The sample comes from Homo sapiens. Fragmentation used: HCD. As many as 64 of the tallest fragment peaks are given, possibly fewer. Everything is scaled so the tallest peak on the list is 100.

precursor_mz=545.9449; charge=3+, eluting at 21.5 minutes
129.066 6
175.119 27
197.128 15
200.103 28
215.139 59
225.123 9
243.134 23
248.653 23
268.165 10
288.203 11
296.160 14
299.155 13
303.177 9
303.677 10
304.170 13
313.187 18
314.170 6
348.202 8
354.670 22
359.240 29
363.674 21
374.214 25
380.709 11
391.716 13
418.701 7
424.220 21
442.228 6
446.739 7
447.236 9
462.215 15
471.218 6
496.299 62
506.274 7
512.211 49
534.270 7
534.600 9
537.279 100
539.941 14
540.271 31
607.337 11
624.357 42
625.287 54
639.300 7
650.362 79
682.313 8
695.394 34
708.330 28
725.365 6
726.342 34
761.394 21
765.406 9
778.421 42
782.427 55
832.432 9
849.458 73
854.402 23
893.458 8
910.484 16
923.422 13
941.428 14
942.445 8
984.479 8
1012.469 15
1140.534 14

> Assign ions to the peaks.
175.119 y1 | 197.128 IT-H2O internal | 200.103 AQ internal | 215.139 IT internal | 248.653 y4²⁺ | 288.203 y2 | 304.170 y5-NH3²⁺ | 348.202 y6²⁺ | 354.670 b6-H2O²⁺ | 359.240 y3 | 363.674 b6²⁺ | 391.716 y7²⁺ | 418.701 b7-H2O²⁺ | 446.739 y8-H2O²⁺ | 447.236 y8-NH3²⁺ | 462.215 b8-H2O²⁺ | 471.218 b8²⁺ | 496.299 y4 | 506.274 y9²⁺ | 512.211 b4 | 539.941 p-H2O³⁺ | 540.271 p-NH3³⁺ | 607.337 y5-NH3 | 624.357 y5 | 639.300 b11²⁺ | 695.394 y6 | 708.330 b6-H2O | 726.342 b6 | 765.406 y7-NH3 | 782.427 y7 | 854.402 b7 | 893.458 y8-NH3 | 910.484 y8 | 923.422 b8-H2O | 941.428 b8 | 984.479 a9 | 1012.469 b9 | 1140.534 b10

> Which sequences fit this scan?
[Gln->pyro-Glu]-QREDITQSAQHALR, 0.99

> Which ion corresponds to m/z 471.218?
The annotation at m/z 471.218 is b8²⁺, which stands for the first 8 residues (QREDITQS), charge 2+.

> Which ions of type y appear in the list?
y1, y2, y3, y4, y5, y6, y7, y8 and y9.

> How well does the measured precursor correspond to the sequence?
Using the theoretical m/z of 545.9448, one obtains an error of +0.2 ppm.

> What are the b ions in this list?
b4, b6, b7, b8, b9, b10 and b11.